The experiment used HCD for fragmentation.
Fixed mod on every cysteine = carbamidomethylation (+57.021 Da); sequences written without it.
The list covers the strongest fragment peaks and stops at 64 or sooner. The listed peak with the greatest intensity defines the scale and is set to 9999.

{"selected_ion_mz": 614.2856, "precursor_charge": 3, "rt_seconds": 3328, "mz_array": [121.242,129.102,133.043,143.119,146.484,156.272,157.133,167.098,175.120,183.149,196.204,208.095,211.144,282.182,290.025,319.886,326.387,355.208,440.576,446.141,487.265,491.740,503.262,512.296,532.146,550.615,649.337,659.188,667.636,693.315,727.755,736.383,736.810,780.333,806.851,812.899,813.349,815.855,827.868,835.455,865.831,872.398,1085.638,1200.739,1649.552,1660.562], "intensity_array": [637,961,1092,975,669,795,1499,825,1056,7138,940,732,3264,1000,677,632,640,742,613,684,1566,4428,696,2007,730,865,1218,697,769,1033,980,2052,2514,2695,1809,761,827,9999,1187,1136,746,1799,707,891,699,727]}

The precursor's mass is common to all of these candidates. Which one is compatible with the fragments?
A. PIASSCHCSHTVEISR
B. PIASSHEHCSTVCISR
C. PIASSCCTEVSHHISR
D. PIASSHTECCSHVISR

C
Counting the matched b and y ions gives 8 for A, 8 for B, 11 for C and 8 for D.

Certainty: confident
Matched peaks:
- 133.043: immonium C(cam)
- 175.120: y1
- 183.149: a2
- 211.144: b2
- 282.182: b3
- 512.296: y4
- 693.315: y11++
- 736.383: y6
- 736.810: y12++
- 780.333: y13++
- 806.851: y14-H2O++
- 815.855: y14++
- 835.455: y7
- 872.398: y15++